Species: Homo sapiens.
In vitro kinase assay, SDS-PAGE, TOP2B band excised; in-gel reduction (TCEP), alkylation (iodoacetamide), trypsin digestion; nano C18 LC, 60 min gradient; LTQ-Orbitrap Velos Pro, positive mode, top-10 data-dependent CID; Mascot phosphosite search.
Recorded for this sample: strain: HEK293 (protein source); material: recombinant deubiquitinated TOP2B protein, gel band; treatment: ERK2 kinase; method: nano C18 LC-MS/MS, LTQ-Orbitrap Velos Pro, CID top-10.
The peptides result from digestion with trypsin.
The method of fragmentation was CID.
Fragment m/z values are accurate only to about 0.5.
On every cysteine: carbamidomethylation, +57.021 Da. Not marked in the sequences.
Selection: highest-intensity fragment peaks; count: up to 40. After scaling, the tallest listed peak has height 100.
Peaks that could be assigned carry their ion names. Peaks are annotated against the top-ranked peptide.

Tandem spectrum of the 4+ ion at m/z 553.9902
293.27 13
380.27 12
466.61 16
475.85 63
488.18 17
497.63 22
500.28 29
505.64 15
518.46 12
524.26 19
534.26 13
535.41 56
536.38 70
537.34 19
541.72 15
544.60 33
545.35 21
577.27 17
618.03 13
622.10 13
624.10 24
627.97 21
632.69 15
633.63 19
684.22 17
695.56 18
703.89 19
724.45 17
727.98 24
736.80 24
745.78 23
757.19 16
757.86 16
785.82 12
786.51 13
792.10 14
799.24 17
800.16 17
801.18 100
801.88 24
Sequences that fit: no peptide assigned
Measured neutral mass: 2211.932 Da